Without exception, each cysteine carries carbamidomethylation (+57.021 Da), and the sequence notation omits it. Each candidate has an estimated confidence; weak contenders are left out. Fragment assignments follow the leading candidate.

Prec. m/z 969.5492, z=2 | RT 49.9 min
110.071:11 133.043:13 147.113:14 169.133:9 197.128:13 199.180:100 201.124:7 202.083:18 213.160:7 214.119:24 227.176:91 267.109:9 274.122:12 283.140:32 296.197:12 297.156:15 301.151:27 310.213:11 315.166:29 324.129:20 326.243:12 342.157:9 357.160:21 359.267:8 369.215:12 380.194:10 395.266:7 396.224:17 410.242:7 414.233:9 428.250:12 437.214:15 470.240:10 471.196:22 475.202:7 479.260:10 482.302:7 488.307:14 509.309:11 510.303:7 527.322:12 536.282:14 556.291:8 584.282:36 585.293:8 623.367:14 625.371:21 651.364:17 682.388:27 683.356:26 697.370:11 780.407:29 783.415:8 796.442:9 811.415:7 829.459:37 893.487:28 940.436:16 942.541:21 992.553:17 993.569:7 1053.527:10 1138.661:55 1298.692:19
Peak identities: y1 = 147.113, y3 = 359.267, y4 = 488.307, y5 = 625.371, y6 = 682.388, y7 = 829.459, y8 = 942.541, y10 = 1138.661, y11 = 1298.692, b2 = 227.176, b3 = 326.243, b5 = 527.322, b5-H2O = 509.309, a2 = 199.180, int(PV-CO) = 169.133, int(PV) = 197.128, int(SL) = 201.124, int(NS) = 202.083, int(IV) = 213.160, int(VN) = 214.119, int(HE) = 267.109, int(LC) = 274.122, int(VNS-H2O) = 283.140, int(NSL-H2O) = 297.156, int(VNS) = 301.151, int(PVI) = 310.213, int(NSL) = 315.166, int(GHE) = 324.129, int(FGH) = 342.157, int(CPV) = 357.160, int(HEL) = 380.194, int(IVNS) = 414.233, int(GHEL) = 437.214, int(LCPV) = 470.240, int(FGHE) = 471.196, int(HELV) = 479.260, int(PVIFGH) = 651.364, Imm-H = 110.071, Imm-C(cam) = 133.043
Candidate: LIVNSLCPVIFGHELVK, 99%
PTMs: only the fixed ones; Elemental formula: C90H148N22O23S; Mass error: +1.6 ppm; Share of listed intensity explained: 71%; Cleavages seen: 12 of 16; Measured neutral mass: 1937.084 Da; Residues whose order the peaks leave open: N4-S5, P8-V9, L15-V16

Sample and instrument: Sample details: run type: standard. Fragmentation by HCD. The peptides are synthetic standards.